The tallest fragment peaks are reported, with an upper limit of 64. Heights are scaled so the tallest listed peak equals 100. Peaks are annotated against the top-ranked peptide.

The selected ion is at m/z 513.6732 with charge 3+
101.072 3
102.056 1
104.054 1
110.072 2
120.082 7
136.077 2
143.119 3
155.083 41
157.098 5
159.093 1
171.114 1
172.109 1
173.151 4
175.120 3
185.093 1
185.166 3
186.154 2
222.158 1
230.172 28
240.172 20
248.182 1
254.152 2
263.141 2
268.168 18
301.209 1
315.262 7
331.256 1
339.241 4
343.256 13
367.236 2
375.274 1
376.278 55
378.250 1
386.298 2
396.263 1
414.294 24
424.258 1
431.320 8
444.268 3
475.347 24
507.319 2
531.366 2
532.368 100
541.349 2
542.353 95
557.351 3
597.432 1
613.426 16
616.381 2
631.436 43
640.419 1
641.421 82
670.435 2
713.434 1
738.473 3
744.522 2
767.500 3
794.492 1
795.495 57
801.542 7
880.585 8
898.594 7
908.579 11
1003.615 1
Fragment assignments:
376.278 y1
475.347 y2
532.368 y3
631.436 y4
744.522 y5
801.542 y6
898.594 y7
343.256 b1
414.294 b2
542.353 b3
641.421 b4
738.473 b5
795.495 b6
908.579 b7
613.426 y4-H2O
315.262 a1
386.298 a2
767.500 a6
880.585 a7
143.119 int(GI-CO)
155.083 int(PG)
157.098 int(VG)
171.114 int(GI)
254.152 int(VPG)
268.168 int(PGI)
367.236 int(VPGI)
424.258 int(PGIVG)
101.072 imm Q
230.172 intact tag
Assignment: [TMT6plex]-LAQVPGIVGVK[TMT6plex]
Estimated confidence: almost certain
Mods: a TMT 6/10/11-plex tag on the N-terminus and a TMT 6/10/11-plex tag on K11 | Molecular formula: C66[13C]8H129N15[15N]2O17 | Precursor error: +1.1 ppm | Explained intensity: 88% | Bond coverage: 10 of 10 | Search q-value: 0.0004 | From protein: 4-hydroxy-tetrahydrodipicolinate synthase (dapA, Q0KCC6) | Residues: 153-163 | Organism: Cupriavidus necator | Observed mass: 1537.998 Da

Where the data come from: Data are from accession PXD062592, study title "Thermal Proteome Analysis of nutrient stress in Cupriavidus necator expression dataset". Source organism: Cupriavidus necator H16. Sample conditions: strain: H16; material: cells. The digesting enzyme was trypsin. Source instrument: Q Exactive. Charge deconvolution was applied to those fragments whose charge was readable.